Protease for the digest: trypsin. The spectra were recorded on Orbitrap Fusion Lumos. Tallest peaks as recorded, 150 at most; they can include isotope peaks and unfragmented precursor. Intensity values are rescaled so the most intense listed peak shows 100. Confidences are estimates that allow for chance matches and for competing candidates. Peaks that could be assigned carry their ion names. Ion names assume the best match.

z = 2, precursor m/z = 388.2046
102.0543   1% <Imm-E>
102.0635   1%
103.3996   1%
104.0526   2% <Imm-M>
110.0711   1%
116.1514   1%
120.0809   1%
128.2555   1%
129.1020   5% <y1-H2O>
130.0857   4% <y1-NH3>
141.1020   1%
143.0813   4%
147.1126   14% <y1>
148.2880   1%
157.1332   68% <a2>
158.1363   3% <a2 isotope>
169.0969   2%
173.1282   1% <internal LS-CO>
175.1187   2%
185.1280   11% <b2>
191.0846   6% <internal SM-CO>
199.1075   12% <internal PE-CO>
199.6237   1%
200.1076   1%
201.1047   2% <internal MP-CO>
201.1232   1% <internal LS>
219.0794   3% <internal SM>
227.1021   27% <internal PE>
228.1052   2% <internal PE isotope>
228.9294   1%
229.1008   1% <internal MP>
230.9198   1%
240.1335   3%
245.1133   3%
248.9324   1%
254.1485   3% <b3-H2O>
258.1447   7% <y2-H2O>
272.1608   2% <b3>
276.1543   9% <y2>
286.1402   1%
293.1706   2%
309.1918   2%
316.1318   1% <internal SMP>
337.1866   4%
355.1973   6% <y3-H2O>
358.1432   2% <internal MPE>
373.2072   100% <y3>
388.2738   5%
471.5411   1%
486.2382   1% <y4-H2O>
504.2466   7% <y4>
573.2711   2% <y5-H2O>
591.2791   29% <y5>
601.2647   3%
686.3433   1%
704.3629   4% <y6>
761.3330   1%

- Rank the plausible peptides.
  ALSMPEK 99%